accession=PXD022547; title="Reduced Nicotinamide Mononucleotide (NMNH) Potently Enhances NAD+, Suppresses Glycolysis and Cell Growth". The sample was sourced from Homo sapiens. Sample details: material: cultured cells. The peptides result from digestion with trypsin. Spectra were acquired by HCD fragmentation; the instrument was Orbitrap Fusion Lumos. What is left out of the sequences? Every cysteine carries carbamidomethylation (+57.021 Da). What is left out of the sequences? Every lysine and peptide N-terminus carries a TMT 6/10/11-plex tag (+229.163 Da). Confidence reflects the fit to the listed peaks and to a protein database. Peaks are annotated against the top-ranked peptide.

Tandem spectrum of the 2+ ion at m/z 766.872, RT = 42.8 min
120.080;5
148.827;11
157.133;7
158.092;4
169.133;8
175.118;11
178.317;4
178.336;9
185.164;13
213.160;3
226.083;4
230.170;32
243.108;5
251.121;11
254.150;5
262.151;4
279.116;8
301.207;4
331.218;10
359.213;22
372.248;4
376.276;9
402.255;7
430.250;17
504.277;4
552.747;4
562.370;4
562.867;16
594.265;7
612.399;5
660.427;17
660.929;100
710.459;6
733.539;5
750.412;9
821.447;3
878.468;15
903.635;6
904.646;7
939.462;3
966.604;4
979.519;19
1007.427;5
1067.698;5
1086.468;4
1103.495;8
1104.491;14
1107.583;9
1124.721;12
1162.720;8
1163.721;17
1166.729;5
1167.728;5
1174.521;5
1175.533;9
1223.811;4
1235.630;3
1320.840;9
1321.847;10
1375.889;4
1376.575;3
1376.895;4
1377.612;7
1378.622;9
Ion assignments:
175.12,y1
594.27,y5
1103.50,y9
1174.52,y10
359.21,b1
430.25,b2
939.46,b6
158.09,y1-NH3
1086.47,y9-NH3
331.22,a1
402.26,a2
230.17,tag ion
Ranking:
#1 EAPPWENSSMR | 90%
PTMs: only the fixed ones | Formula: C63[13C]4H102N17[15N]O21S | Theoretical neutral mass: 1531.7292 Da | Share of listed intensity explained: 21% | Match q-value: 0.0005 | From protein: Cyclin-G-associated kinase (GAK, O14976) | Position in protein: 718-728 | Species: Homo sapiens | Observed mass: 1531.729 Da | Residues the ladder does not order: P3-E6, N7-M10